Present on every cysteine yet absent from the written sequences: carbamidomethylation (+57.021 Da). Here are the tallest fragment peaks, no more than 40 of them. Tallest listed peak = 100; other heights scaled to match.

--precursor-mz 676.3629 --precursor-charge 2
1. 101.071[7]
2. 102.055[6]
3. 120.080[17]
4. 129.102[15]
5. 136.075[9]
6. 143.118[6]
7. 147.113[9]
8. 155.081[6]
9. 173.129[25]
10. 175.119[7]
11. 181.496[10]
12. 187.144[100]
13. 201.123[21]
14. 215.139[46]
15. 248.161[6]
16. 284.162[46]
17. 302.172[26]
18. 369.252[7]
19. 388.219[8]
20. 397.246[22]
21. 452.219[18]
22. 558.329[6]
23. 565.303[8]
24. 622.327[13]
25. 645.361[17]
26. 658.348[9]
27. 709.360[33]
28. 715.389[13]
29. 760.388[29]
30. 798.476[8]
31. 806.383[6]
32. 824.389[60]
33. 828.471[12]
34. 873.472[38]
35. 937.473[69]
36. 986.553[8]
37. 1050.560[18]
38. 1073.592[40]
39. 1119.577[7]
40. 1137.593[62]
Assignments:
  187.144 a2
  937.473 y9
  1137.593 y11
  824.389 y8
  284.162 b3-H2O
  215.139 b2
  1073.592 y11-CH4SO
  873.472 y9-CH4SO
  709.360 y7
  760.388 y8-CH4SO
  302.172 b3
  173.129 internal LS-CO
  397.246 b4-H2O
  201.123 internal LS
  452.219 y4
  1050.560 y10
  645.361 y7-CH4SO
  129.102 y1-H2O
  622.327 y6
  147.113 y1
  388.219 y4-CH4SO
  986.553 y10-CH4SO
  565.303 y5
  1119.577 y11-H2O
  806.383 y8-H2O
  248.161 y2
  558.329 y6-CH4SO
Match: TLSIIDSGIGM[Oxidation]TK
Confidence in the match: very strong
Next best: none in contention
Modified residues: oxidation on M11
Formula: C57H102N14O21S
Calculated mass: 1350.7065 Da
Precursor error: +3.5 ppm
Bonds covered: 10 of 12
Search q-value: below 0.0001
From protein: Heat shock protein 90, putative (TGME49_244560, A0A125YHZ8)

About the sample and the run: Sample: Toxoplasma gondii ME49. Sample conditions: strain: ME49; extract: in-gel tryptic digest. Proteins were digested with trypsin. For these measurements the instrument was Orbitrap Eclipse.